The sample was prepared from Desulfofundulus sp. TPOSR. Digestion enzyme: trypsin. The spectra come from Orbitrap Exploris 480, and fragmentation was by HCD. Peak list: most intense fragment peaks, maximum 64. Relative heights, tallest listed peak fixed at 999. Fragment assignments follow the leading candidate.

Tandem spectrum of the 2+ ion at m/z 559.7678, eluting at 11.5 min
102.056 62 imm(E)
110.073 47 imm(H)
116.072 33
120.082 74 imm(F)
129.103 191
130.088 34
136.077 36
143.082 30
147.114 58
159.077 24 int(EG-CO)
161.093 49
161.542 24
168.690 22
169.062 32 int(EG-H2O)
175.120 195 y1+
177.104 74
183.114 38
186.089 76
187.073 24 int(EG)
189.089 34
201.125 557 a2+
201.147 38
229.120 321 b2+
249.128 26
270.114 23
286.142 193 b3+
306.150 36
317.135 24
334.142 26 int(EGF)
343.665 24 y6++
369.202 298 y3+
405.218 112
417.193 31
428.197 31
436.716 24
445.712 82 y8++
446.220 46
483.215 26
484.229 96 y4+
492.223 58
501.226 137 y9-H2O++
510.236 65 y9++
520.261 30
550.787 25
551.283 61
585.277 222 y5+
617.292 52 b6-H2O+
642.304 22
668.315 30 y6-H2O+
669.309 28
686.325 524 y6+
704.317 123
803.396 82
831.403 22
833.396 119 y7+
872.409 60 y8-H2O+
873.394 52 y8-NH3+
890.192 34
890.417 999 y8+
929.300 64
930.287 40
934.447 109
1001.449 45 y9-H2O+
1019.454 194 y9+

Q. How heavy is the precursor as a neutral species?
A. It is 1117.521 Da, since (m/z − 1.00728) × 2 gives that value.

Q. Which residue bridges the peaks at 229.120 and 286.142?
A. Difference 57.022, in line with glycine (G) (residue mass 57.021).

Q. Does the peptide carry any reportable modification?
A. No modification to report.

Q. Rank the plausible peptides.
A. VEGFTTDGHR - 99%

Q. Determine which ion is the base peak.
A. The signal at m/z 890.417 corresponds to y8+, namely the last 8 residues (GFTTDGHR), charge 1+.

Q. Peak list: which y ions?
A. y1, y3, y4, y5, y6, y7, y8 and y9.

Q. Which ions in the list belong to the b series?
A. b2 and b3.